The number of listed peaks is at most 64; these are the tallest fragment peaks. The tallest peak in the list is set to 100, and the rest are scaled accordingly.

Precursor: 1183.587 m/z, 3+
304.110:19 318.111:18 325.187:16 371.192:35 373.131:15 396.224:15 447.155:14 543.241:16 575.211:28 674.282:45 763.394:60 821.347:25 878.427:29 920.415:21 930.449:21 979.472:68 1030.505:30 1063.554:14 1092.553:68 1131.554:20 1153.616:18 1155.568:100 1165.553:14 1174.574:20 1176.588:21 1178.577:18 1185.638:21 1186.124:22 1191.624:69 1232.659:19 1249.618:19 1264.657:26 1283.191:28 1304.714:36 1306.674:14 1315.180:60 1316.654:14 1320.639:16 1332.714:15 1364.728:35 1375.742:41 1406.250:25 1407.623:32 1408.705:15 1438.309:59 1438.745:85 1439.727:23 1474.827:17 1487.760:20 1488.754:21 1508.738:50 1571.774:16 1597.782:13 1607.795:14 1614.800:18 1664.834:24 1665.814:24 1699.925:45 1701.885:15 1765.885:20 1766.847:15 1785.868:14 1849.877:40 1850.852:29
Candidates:
1) MADEQVFVTSAGM(+15.99)RPNVPQVAIVITDGQQTTTK (0.90)
Elemental formula: C151H250N42O52S2
Calculated mass: 3547.7651 Da
Backbone bonds with an ion: 17 of 32
Stretches of unproven order: M1-D3, S10-A11, G12-V17, P18-Q19, G27-K33
Ion assignments: 763.394: y7; 878.427: y8; 979.472: y9; 1092.553: y10; 1191.624: y11; 1304.714: y12; 1375.742: y13; 1474.827: y14; 1699.925: y16; 1185.638: y22++; 1264.657: y24++; 1315.180: y25++; 1364.728: y26++; 1487.760: y28++; 318.111: b3; 447.155: b4; 575.211: b5; 674.282: b6; 821.347: b7; 920.415: b8; 1849.877: b17; 1174.574: y11-NH3; 1232.659: y24-CH4SO++; 1283.191: y25-CH4SO++; 1306.674: y25-NH3++; 1332.714: y26-CH4SO++; 1607.795: y30-NH3++; 1664.834: y31-H2O++; 1785.868: b17-CH4SO; 325.187: internal VPQ; 396.224: internal PQVA

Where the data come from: The sample analysed here came from Pocillopora acuta. Sample details: material: whole larvae (pool of 10); time: stage 4 settler. Protease: trypsin. The instrument in this experiment was Q Exactive HF; ions were fragmented by HCD.